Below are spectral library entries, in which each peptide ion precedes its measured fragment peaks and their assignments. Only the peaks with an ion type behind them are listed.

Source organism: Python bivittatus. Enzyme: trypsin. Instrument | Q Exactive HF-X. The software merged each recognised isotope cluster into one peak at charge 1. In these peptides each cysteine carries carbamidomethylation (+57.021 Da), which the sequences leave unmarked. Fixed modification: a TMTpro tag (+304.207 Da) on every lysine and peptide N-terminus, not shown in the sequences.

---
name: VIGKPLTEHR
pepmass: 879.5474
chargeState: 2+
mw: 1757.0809
peak_list:
- {x: 175.119, height: 0.07, assignment: "y1"}
- {x: 305.214, height: 0.03, assignment: "whole tag"}
- {x: 312.178, height: 0.09, assignment: "y2"}
- {x: 376.288, height: 0.03, assignment: "a1"}
- {x: 404.283, height: 0.08, assignment: "b1"}
- {x: 517.367, height: 0.03, assignment: "b2"}
- {x: 752.404, height: 0.06, assignment: "y6"}
- {x: 870.542, height: 0.02, assignment: "prec-H2O^2"}
- {x: 978.695, height: 0.01, assignment: "a4"}
- {x: 1006.690, height: 0.05, assignment: "b4"}
- {x: 1241.728, height: 0.06, assignment: "y8"}
- {x: 1354.812, height: 0.09, assignment: "y9"}
- {x: 1446.917, height: 0.04, assignment: "b8"}
- {x: 1583.975, height: 0.01, assignment: "b9"}
- {x: 1758.086, height: 1.00, assignment: "prec"}
Assignment confidence: confident

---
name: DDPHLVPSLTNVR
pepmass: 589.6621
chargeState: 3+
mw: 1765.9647
peak_list:
- {x: 110.072, height: 0.53, assignment: "Imm-H"}
- {x: 157.097, height: 0.01, assignment: "int PS-CO"}
- {x: 158.093, height: 0.02, assignment: "y1-NH3"}
- {x: 167.082, height: 0.01, assignment: "int PS-H2O"}
- {x: 175.119, height: 0.09, assignment: "y1"}
- {x: 185.092, height: 0.02, assignment: "int PS"}
- {x: 207.124, height: 0.12, assignment: "int PH-CO"}
- {x: 216.098, height: 0.01, assignment: "int TN"}
- {x: 223.155, height: 0.03, assignment: "int HL-CO"}
- {x: 235.119, height: 0.60, assignment: "int PH"}
- {x: 251.150, height: 0.07, assignment: "int HL"}
- {x: 257.161, height: 0.01, assignment: "y2-NH3"}
- {x: 274.187, height: 0.02, assignment: "y2"}
- {x: 280.166, height: 0.02, assignment: "int PSL-H2O"}
- {x: 298.176, height: 0.01, assignment: "int PSL"}
- {x: 305.214, height: 0.01, assignment: "whole tag"}
- {x: 348.203, height: 0.13, assignment: "int PHL"}
- {x: 350.219, height: 0.03, assignment: "int HLV"}
- {x: 399.224, height: 0.02, assignment: "int PSLT"}
- {x: 420.242, height: 0.08, assignment: "b1"}
- {x: 447.272, height: 0.03, assignment: "int PHLV"}
- {x: 472.252, height: 0.01, assignment: "y4-NH3"}
- {x: 489.278, height: 0.02, assignment: "y4"}
- {x: 513.267, height: 0.02, assignment: "int PSLTN"}
- {x: 517.259, height: 0.03, assignment: "b2-H2O"}
- {x: 535.269, height: 0.85, assignment: "b2"}
- {x: 602.363, height: 0.03, assignment: "y5"}
- {x: 612.336, height: 0.04, assignment: "int PSLTNV"}
- {x: 632.322, height: 0.35, assignment: "b3"}
- {x: 689.394, height: 0.06, assignment: "y6"}
- {x: 741.384, height: 0.24, assignment: "a4"}
- {x: 768.437, height: 0.04, assignment: "y7-H2O"}
- {x: 769.380, height: 0.39, assignment: "b4"}
- {x: 769.425, height: 0.05, assignment: "y7-NH3"}
- {x: 786.447, height: 1.00, assignment: "y7"}
- {x: 868.492, height: 0.02, assignment: "y8-NH3"}
- {x: 882.464, height: 0.04, assignment: "b5"}
- {x: 885.516, height: 0.32, assignment: "y8"}
- {x: 998.600, height: 0.28, assignment: "y9"}
- {x: 1135.660, height: 0.03, assignment: "y10"}
Assignment confidence: confident